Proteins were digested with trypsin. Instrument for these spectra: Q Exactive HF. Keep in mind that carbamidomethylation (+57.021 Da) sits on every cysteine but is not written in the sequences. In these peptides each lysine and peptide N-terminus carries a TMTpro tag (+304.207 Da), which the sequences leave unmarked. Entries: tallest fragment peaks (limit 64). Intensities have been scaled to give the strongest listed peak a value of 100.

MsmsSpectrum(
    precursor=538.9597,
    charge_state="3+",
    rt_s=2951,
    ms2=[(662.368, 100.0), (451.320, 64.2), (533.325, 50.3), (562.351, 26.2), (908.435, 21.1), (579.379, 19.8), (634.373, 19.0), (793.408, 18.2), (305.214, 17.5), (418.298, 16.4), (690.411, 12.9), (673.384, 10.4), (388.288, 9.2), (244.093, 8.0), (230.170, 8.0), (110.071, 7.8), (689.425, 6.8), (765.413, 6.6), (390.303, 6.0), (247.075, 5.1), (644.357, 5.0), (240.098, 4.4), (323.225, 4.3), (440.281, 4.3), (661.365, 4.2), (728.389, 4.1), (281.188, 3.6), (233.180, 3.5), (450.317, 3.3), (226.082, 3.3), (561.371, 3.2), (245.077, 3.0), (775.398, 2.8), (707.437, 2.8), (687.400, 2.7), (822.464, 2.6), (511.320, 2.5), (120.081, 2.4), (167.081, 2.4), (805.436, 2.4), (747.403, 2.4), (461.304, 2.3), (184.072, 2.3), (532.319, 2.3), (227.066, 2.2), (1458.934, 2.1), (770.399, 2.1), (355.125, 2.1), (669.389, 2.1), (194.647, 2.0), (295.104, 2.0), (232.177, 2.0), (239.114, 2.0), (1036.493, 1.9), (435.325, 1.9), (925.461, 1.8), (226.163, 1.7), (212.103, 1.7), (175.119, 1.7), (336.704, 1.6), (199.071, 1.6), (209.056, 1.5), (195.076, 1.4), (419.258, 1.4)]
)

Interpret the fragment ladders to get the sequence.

The precursor m/z of 538.9597 at charge 3+ translates to a neutral mass of 1613.857 Da.

y series, C-terminal residue first, counted from water plus a proton (19.018):
y1 451.320: +432.302 = K(+304.21)
y2 579.379: +128.059 = Q
y3 707.437: +128.058 = Q
y4 822.464: +115.027 = D
Going from the last y ion to the whole peptide (MH+): 792.40 = a stretch of undetermined residues

Here is the b series, read from the N-terminus and starting from a proton (1.007):
b1 418.298: +417.291 = L/I with the terminal +304.21
b2 533.325: +115.027 = D
b3 662.368: +129.043 = E
b4 793.408: +131.040 = M
b5 908.435: +115.027 = D
b6 1036.493: +128.058 = Q
What is left from the last b ion to MH+ less water: 560.36 = perhaps K(+304.21) + Q (order unknown)

Record: peptide LDEMDQQK, matched; mass 1613.858 Da, calculated. The mass differences alone cannot distinguish L from I.

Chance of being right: 0.99
Fragment ions:
226.16  y1++
227.07  internal DE-H2O
244.09  internal DQ
245.08  internal DE
247.08  internal MD
305.21  whole tag
390.30  a1+
418.30  b1+
451.32  y1+
533.33  b2+
561.37  y2-H2O+
562.35  y2-NH3+
579.38  y2+
634.37  a3+
644.36  b3-H2O+
662.37  b3+
689.43  y3-H2O+
690.41  y3-NH3+
707.44  y3+
765.41  a4+
775.40  b4-H2O+
793.41  b4+
805.44  y4-NH3+
822.46  y4+
908.44  b5+
1036.49  b6+